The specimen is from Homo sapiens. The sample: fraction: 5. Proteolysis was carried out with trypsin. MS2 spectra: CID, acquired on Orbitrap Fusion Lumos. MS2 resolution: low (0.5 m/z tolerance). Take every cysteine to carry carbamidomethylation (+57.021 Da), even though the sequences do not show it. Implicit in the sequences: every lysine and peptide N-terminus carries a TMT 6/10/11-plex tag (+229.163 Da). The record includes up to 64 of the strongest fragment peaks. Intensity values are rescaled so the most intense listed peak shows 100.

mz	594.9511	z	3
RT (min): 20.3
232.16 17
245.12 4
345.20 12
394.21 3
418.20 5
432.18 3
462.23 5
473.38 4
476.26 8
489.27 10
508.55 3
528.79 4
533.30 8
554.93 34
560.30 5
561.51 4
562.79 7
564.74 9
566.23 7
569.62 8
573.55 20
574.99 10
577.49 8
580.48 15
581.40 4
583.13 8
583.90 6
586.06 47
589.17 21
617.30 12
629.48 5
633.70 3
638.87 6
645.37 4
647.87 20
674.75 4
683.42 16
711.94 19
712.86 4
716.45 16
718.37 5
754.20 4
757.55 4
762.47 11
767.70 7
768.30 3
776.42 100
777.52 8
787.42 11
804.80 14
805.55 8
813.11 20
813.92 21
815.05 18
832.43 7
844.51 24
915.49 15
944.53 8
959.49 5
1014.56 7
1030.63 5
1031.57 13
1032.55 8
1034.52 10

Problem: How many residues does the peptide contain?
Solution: Its length is 13 residues.

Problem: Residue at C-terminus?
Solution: R, arginine.

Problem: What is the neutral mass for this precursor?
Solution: The value is 1781.831 Da, the product of (m/z − 1.00728) and 3.

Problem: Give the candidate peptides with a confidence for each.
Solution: {"ERFCENTQAGEGR": 0.99}

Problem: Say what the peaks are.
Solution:
y2: 232.16
y4: 418.20
y5: 489.27
y6: 617.30
y7: 718.37
y8: 832.43
b6 2+: 533.30
b8 2+: 647.87
b9 2+: 683.42
b10 2+: 711.94
b11 2+: 776.42
b12 2+: 804.80
b3-NH3: 645.37
b7-H2O 2+: 574.99
prec-H2O 3+: 589.17

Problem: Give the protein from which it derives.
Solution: Golgi apparatus protein 1 (GLG1, Q92896), residues 321 to 333.

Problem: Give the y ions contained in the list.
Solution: y2, y4, y5, y6, y7 and y8.